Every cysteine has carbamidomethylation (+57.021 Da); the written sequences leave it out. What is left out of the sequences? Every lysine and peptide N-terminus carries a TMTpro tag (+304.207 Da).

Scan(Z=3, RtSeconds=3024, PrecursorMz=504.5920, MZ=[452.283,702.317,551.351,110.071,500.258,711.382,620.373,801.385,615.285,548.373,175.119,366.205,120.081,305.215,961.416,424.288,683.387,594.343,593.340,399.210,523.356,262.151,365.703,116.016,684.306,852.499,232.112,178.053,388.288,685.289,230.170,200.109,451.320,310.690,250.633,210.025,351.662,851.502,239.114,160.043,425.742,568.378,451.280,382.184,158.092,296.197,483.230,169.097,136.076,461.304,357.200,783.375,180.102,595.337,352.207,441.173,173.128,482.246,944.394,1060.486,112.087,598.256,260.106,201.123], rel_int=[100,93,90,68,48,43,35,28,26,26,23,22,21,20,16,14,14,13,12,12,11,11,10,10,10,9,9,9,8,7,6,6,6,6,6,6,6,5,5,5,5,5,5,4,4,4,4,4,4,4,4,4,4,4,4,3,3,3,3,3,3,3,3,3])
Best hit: FVCVSDTHSR
How sure: very high, 99%
Close rivals: nothing close
Modifications: only the fixed ones | Formula: C58[13C]7H103N17[15N]2O20S | Share of listed intensity explained: 75% | Cleavages seen: 9 of 9 | Protein: Metallophosphoesterase domain-containing protein 1 (Mpped1, Q91ZG2) | Position in protein: 92-101 | Residues the ladder does not order: none
Ion assignments:
immonium H 110.07
immonium R-NH3 112.09
immonium F 120.08
y1-NH3 158.09
y1 175.12
y3++ 200.11
int(VC-CO) 232.11
int(TH) 239.11
y4++ 250.63
int(VC) 260.11
y2 262.15
whole tag 305.22
y6++ 351.66
y3-NH3 382.18
y3 399.21
a1 424.29
int(SDTH) 441.17
b1 452.28
y4-H2O 482.25
y4-NH3 483.23
y4 500.26
a2 523.36
b2 551.35
y5-NH3 598.26
y5 615.29
a3 683.39
y6-H2O 684.31
y6-NH3 685.29
y6 702.32
b3 711.38
y7-H2O 783.38
y7 801.39
y8-NH3 944.39
y8 961.42
y9 1060.49

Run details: Organisms in this study: Acyrthosiphon pisum and Mus musculus. Experimental condition: material: tissue membrane protein fraction (pooled TMT mix of six tissues); tmt channels: kidney, heart, brain, liver, brown adipose tissue, white adipose tissue (2 replicates each), tissue mixture; extract: SDC-ACE enriched de-palmitoylated peptides; method: TMTpro labelling, high pH RP fractionation, Orbitrap Exploris 480, HCD; fraction: high pH fraction 04. The sample was digested using trypsin. Tandem mass spectra were obtained by HCD.